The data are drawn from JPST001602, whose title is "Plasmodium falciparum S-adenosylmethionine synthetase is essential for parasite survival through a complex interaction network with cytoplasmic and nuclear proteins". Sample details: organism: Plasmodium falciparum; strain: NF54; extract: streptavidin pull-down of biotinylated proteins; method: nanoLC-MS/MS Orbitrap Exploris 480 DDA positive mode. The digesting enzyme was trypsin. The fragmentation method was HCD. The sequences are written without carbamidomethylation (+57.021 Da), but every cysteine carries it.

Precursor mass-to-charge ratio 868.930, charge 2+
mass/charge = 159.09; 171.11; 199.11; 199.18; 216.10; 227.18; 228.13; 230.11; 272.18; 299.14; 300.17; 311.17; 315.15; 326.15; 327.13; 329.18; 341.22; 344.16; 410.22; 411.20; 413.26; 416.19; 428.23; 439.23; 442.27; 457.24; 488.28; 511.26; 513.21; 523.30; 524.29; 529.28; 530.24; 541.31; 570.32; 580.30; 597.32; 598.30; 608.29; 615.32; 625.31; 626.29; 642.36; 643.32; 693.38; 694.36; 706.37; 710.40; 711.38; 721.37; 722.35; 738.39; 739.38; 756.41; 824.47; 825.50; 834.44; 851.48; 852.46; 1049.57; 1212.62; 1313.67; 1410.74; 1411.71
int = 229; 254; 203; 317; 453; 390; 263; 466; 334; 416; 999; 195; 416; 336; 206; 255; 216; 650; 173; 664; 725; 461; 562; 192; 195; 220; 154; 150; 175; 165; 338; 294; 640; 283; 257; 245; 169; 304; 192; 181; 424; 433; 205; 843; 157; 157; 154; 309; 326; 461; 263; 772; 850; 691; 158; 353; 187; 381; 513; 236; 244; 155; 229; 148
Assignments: 299.14 (a2), 598.30 (y10-NH3++), 1212.62 (y10), 1049.57 (y9), 327.13 (b2), 1313.67 (y11), 488.28 (y4)
Best match: YYPTYGYDILNNIK
Confidence: 0.90
Alternatives: none found
PTMs: none | Chemical formula: C83H117N17O24 | Calculated monoisotopic mass: 1735.8457 Da | Bonds covered: 5 of 13 | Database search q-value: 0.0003 | Precursor neutral mass: 1735.845 Da